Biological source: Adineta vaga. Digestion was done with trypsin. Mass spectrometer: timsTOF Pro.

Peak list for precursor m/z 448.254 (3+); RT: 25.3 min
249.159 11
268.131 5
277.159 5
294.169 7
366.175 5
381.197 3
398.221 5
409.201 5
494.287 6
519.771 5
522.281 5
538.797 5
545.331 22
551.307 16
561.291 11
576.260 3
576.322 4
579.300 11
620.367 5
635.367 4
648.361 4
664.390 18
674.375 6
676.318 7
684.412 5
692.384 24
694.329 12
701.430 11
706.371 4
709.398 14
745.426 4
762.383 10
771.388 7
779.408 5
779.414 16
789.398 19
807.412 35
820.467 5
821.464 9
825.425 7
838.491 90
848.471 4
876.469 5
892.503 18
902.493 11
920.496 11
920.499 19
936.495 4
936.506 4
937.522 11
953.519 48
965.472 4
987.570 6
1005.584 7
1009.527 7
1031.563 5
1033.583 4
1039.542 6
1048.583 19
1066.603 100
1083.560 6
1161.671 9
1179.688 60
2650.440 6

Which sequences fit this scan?
1. YLLDHRPTSLK [very high]

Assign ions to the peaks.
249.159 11 a(2)
268.131 5 ?
277.159 5 b(2)
294.169 7 internal HR
366.175 5 internal LDH
381.197 3 ?
398.221 5 ?
409.201 5 ?
494.287 6 ?
519.771 5 ?
522.281 5 internal LDHR
538.797 5 ?
545.331 22 y(5)
551.307 16 ?
561.291 11 ?
576.260 3 ?
576.322 4 ?
579.300 11 ?
620.367 5 ?
635.367 4 ?
648.361 4 ?
664.390 18 ?
674.375 6 ?
676.318 7 ?
684.412 5 y(6)-NH3
692.384 24 ?
694.329 12 ?
701.430 11 y(6)
706.371 4 ?
709.398 14 ?
745.426 4 ?
762.383 10 ?
771.388 7 ?
779.408 5 ?
779.414 16 ?
789.398 19 ?
807.412 35 ?
820.467 5 ?
821.464 9 y(7)-NH3
825.425 7 ?
838.491 90 y(7)
848.471 4 ?
876.469 5 ?
892.503 18 ?
902.493 11 ?
920.496 11 ?
920.499 19 ?
936.495 4 y(8)-NH3
936.506 4 ?
937.522 11 ?
953.519 48 y(8)
965.472 4 ?
987.570 6 ?
1005.584 7 ?
1009.527 7 ?
1031.563 5 ?
1033.583 4 ?
1039.542 6 ?
1048.583 19 y(9)-H2O
1066.603 100 y(9)
1083.560 6 b(9)
1161.671 9 y(10)-H2O
1179.688 60 y(10)
2650.440 6 ?